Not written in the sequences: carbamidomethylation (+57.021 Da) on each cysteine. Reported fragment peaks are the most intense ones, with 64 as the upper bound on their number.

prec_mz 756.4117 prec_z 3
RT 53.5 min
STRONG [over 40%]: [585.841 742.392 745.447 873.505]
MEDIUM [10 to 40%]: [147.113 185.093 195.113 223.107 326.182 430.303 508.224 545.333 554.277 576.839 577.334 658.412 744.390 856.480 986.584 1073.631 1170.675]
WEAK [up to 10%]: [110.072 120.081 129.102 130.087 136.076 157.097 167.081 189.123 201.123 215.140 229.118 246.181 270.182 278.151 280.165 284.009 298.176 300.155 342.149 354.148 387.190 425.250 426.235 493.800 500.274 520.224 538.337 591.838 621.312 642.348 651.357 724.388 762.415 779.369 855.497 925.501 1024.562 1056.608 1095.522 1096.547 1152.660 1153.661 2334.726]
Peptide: VHKMNKEVMPSIQSLDALVK - 0.99
Elemental formula: C99H171N27O29S2 | Calculated mass: 2266.2177 Da | Precursor mass error: -2.0 ppm | Cleavages seen: 11 of 19 | Source protein: Gastrokine-1 (GKN1, Q9NS71) | Position in protein: 83-102 | Order not fixed by the main ion series: V1-V8, A17-L18
Labelled peaks: 585.841 is y11²⁺ | 873.505 is y8 | 745.447 is y7 | 1170.675 is y11 | 856.480 is y8-NH3 | 577.334 is y11-NH3²⁺ | 986.584 is y9 | 185.093 is int. PS | 576.839 is y11-H2O²⁺ | 147.113 is y1 | 1073.631 is y10 | 430.303 is y4 | 545.333 is y5 | 658.412 is y6 | 426.235 is int. PSIQ | 246.181 is y2 | 280.165 is int. PSI-H2O | 129.102 is y1-H2O | 1153.661 is y11-NH3 | 167.081 is int. PS-H2O | 1152.660 is y11-H2O | 855.497 is y8-H2O | 651.357 is y12²⁺ | 157.097 is int. PS-CO | 201.123 is int. SI | 298.176 is int. PSI | 229.118 is int. EV | 130.087 is y1-NH3 | 1056.608 is y10-NH3 | 642.348 is y12-H2O²⁺ | 387.190 is int. SLDA | 300.155 is int. LDA | 110.072 is immonium H | 493.800 is y9²⁺

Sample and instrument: The sample was taken from Homo sapiens. Ions fragmented via HCD.